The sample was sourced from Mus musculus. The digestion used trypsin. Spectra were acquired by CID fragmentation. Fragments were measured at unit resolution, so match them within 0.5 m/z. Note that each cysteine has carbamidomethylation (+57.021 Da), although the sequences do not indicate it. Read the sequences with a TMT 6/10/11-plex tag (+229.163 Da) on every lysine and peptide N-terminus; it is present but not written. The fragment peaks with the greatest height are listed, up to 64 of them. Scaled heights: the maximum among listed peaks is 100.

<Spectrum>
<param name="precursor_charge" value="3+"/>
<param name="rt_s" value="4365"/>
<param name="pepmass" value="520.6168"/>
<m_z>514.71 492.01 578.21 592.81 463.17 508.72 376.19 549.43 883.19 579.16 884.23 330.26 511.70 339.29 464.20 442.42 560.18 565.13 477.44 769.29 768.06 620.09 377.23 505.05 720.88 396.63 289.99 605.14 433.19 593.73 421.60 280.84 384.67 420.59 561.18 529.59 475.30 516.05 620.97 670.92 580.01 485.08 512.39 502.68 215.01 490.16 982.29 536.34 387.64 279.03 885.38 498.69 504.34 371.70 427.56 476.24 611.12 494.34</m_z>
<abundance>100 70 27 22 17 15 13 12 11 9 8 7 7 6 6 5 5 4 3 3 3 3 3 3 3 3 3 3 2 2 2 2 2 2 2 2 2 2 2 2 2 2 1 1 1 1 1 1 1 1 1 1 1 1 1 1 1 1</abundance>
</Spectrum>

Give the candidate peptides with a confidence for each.
FDLYDVDSK
ID confidence: 99%

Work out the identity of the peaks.
339.29 -> y4++, 376.19 -> y1, 384.67 -> b4++, 396.63 -> y5++, 433.19 -> b5-H2O++, 463.17 -> y2, 492.01 -> b2 or b6++, 514.71 -> precursor-H2O+++, 549.43 -> b7++, 560.18 -> y3-H2O, 578.21 -> y3, 579.16 -> y3 isotope, 605.14 -> b3, 883.19 -> b5